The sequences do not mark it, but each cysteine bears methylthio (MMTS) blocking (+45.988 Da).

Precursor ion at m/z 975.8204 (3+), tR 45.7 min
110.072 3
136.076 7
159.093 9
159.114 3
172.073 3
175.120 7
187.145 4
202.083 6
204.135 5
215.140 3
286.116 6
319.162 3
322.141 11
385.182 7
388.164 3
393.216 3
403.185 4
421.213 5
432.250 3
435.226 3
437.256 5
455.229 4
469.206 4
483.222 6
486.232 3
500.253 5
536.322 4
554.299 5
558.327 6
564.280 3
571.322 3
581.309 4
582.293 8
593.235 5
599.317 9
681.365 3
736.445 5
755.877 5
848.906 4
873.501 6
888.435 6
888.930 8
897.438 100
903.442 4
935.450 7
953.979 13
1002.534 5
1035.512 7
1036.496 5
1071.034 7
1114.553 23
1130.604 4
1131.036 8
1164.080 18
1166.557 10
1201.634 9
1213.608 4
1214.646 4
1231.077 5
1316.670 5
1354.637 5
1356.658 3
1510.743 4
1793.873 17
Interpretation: LTNGNVVSAYIPGEGHDAQEHSIVYVR
Chance of being right: 99%
PTMs: none | Error: -0.8 ppm | Matched intensity: 75% | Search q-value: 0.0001 | Taxon: Saccharomyces cerevisiae | Measured neutral mass: 2924.439 Da | Order taken from the database: L1-T2, N3-N5, G13-E14, G15-H16, S22-I23, Y25-V26
Peaks accounted for:
897.44,y16^2+
1114.55,y20^2+
1164.08,y21^2+
1793.87,y16
953.98,y17^2+
322.14,internal SAY
599.32,b6
1201.63,y10
582.29,b6-NH3
888.93,y16-NH3^2+
1035.51,y18^2+
136.08,Y immonium
1071.03,y19^2+
175.12,y1
483.22,b5-NH3
888.44,y16-H2O^2+
873.50,y7
286.12,internal NGN
1316.67,y11
421.21,internal VSAY
437.26,y3
755.88,y13^2+
1002.53,y8
736.45,y6
593.24,internal PGEGHD
500.25,b5
187.15,a2
1510.74,y13
581.31,b6-H2O
1213.61,y22^2+
1130.60,y9
848.91,y15^2+
536.32,y4
110.07,H immonium
435.23,internal SAYI
215.14,b2
172.07,internal NG
681.37,b7-NH3
571.32,a6

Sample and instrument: Taxonomy: Saccharomyces cerevisiae. Experimental condition: material: mitochondria; method: Orbitrap Exploris 480, DDA positive mode. The peptides result from digestion with trypsin.